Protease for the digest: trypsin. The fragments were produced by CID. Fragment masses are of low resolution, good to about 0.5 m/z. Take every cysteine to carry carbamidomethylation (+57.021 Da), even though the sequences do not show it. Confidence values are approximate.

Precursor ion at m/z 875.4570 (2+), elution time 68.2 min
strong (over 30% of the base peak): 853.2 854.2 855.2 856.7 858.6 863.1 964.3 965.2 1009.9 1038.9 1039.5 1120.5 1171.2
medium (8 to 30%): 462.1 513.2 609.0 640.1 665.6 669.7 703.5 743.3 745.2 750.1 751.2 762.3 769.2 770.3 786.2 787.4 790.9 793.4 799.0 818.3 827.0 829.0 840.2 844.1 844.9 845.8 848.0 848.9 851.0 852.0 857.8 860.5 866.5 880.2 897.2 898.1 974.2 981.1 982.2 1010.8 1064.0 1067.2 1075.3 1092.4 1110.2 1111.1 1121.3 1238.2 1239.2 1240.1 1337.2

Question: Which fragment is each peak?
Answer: y4 = 462.1, y5 +F = 609.0, y7 +PF = 853.2, y8 +Q = 981.1, y9 +E = 1110.2, y10 +Q = 1238.2, b6 = 640.1, b7 +E = 769.2, b8 +Q = 897.2, b7-H2O = 751.2, b8-NH3 = 880.2, p-H2O++ = 866.5, b7 iso1 = 770.3, y8 iso1 = 982.2, y10 iso1 = 1239.2

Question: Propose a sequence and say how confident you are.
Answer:
1. LGLEVQEQPFFDTVK	almost certain